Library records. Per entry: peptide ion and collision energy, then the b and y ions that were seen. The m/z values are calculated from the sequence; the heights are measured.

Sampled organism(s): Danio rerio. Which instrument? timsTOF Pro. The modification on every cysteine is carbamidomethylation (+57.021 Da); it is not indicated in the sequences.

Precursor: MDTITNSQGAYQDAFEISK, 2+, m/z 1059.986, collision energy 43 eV
234.145;45 y2,347.229;45 y3,348.122;44 b3,461.206;99 b4,
476.271;77 y4,562.254;72 b5,623.340;15 y5,676.297;27 b6,
694.377;28 y6,763.329;24 b7,809.404;100 y7,891.388;49 b8,
937.463;59 y8,948.409;29 b9,1019.446;28 b10,1100.526;60 y9,
1171.563;12 y10,1182.510;15 b11,1228.584;25 y11,1356.643;33 y12,
1557.718;25 y14,1643.701;43 b15,1658.766;48 y15

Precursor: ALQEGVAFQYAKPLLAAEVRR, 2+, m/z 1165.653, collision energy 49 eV
430.288;91 y3,442.230;91 b4,499.251;61 b5,598.320;74 b6,
630.368;43 y5,669.357;57 b7,701.405;24 y6,816.425;93 b8,
944.484;22 b9,1024.626;98 y9,1152.721;46 y10,1386.822;100 y12

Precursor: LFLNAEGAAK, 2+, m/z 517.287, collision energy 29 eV
218.150;6 y2,261.160;19 b2,289.187;17 y3,346.208;22 y4,
374.244;14 b3,475.251;50 y5,488.287;12 b4,546.288;81 y6,
559.324;3 b5,660.331;100 y7,773.415;17 y8,920.484;20 y9

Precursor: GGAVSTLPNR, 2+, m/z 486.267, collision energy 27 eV
285.156;47 b4,372.188;43 b5,386.215;87 y3,473.235;19 b6,
499.299;56 y4,586.320;18 b7,600.346;39 y5,687.378;100 y6,
786.447;22 y7

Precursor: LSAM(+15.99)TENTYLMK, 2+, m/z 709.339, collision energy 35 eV
272.160;36 b3,278.153;71 y2,391.237;73 y3,419.196;36 b4,
520.244;8 b5,554.301;38 y4,649.286;22 b6,655.348;40 y5,
763.329;18 b7,769.391;24 y6,864.377;23 b8,898.434;36 y7,
999.482;100 y8,1140.524;8 b10,1146.517;18 y9,1217.554;34 y10,
1304.586;34 y11

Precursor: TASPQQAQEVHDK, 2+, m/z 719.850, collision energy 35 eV
260.124;81 b3,262.140;59 y2,357.177;14 b4,399.199;44 y3,
485.235;51 b5,498.267;81 y4,613.294;15 b6,627.310;100 y5,
684.331;47 b7,755.368;26 y6,812.390;34 b8,826.405;30 y7,
954.464;14 y8,1082.522;19 y9,1179.575;60 y10

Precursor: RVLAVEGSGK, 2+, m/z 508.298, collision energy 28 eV
291.166;67 y3,348.188;57 y4,369.261;47 b3,440.298;100 b4,
477.230;29 y5,539.366;93 b5,576.299;40 y6,647.336;76 y7,
668.409;47 b6,725.430;14 b7,760.420;64 y8,812.462;51 b8,
869.484;44 b9

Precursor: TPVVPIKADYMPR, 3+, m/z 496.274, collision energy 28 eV
199.108;5 b2,272.172;30 y2,283.641;43 y4 2+,298.176;32 b3,
397.245;24 b4,403.212;19 y3,440.721;54 y7 2+,494.297;27 b5,
497.263;19 y8 2+,545.789;70 y9 2+,566.276;62 y4,595.324;82 y10 2+,
607.381;18 b6,644.858;21 y11 2+,681.302;46 y5,693.384;27 y12 2+,
752.340;100 y6,880.435;51 y7,993.519;38 y8,1090.571;32 y9